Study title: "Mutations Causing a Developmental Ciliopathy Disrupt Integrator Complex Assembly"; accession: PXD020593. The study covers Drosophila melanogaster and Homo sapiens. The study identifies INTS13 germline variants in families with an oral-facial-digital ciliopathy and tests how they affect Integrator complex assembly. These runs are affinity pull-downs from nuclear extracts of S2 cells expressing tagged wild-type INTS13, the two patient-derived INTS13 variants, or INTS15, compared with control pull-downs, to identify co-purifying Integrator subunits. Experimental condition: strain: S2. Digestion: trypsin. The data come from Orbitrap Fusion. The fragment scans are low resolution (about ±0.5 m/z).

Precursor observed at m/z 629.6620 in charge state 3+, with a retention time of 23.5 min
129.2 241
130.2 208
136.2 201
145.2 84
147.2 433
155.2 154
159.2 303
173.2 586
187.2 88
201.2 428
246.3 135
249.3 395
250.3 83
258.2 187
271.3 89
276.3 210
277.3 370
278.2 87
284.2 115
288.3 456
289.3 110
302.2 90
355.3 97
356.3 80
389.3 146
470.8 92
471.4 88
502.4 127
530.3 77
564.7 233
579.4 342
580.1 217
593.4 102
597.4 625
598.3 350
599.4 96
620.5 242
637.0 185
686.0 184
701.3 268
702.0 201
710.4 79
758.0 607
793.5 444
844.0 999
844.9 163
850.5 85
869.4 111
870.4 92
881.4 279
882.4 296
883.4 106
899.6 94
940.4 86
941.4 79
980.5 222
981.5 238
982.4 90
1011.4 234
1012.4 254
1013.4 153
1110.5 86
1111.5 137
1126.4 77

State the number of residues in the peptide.
16 residues in total.

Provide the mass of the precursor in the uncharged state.
1885.964 Da. Working: subtract the proton mass 1.00728 from the m/z, then multiply by 3.

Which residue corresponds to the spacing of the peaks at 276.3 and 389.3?
The difference is 113.0, which corresponds to leucine or isoleucine (L/I), residue mass 113.1.

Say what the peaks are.
y14 2+ (844.0), b6-H2O (597.4), y12 2+ (758.0), a2 (173.2), y13 2+ (793.5), y1 (147.2), b2 (201.2), y9 2+ (579.4), y11 2+ (701.3), y1-H2O (129.2), b10 2+ (564.7), y2 (276.3), y2-H2O (258.2), y10 2+ (637.0), y3 (389.3), y4 (502.4), b3-H2O (284.2), b4-H2O (355.3), b3 (302.2)

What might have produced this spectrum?
AETALEDQRLEEIIEK, confident, 99%

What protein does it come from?
FI01414p (Mtr3, Q9VW53, Drosophila melanogaster), residues 288 to 303.

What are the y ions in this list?
y1, y2, y3, y4, y9, y10, y11, y12, y13 and y14.

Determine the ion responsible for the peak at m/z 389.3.
The peak at m/z 389.3 is assigned to y3, which represents the last 3 residues (IEK), charge 1+.

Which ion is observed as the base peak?
That peak, m/z 844.0, is y14 2+: the last 14 residues (TALEDQRLEEIIEK), charge 2+.